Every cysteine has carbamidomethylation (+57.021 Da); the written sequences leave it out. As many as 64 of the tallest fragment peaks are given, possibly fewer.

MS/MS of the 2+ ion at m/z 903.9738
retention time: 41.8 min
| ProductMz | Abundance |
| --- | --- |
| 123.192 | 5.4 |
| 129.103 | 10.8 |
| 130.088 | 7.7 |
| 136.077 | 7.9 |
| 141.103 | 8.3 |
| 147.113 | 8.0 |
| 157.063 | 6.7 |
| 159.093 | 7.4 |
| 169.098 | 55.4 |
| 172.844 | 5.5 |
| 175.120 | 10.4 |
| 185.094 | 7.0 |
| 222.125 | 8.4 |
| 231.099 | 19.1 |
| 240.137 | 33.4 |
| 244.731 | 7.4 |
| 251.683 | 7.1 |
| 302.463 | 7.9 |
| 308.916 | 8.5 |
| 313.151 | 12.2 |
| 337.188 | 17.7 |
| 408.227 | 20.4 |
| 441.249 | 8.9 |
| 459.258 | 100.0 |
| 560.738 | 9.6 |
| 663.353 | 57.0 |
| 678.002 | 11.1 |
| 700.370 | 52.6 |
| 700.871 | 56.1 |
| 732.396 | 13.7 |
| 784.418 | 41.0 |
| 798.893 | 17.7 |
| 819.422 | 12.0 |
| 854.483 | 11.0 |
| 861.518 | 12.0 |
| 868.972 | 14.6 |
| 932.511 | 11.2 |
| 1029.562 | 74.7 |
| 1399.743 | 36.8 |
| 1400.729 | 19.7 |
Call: APAPAPSWPLSSSVPSQK
P(correct): 0.99
Modifications: none; Calculated mass: 1805.9312 Da; Precursor error: +1.0 ppm; Backbone bonds with an ion: 10 of 17; Protein: Cellular tumor antigen p53 (TP53, P04637); Protein positions: 84-101; Protein's organism: Homo sapiens; Residues whose order the peaks leave open: A1-P2, P6-W8, S12-V14, P15-Q17
Labelled peaks:
129.103  y1-H2O
130.088  y1-NH3
141.103  a2
147.113  y1
159.093  imm W
169.098  b2
185.094  int(PS)
222.125  b3-H2O
240.137  b3
313.151  int(PSQ)
337.188  b4
408.227  b5
441.249  y4-H2O
459.258  y4
700.370  y13^2
700.871  y13^2+i
732.396  y7
784.418  y15^2
819.422  y8
932.511  y9
1029.562  y10
1399.743  y13

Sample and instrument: Source organism: Homo sapiens. MS2 fragmentation method: HCD.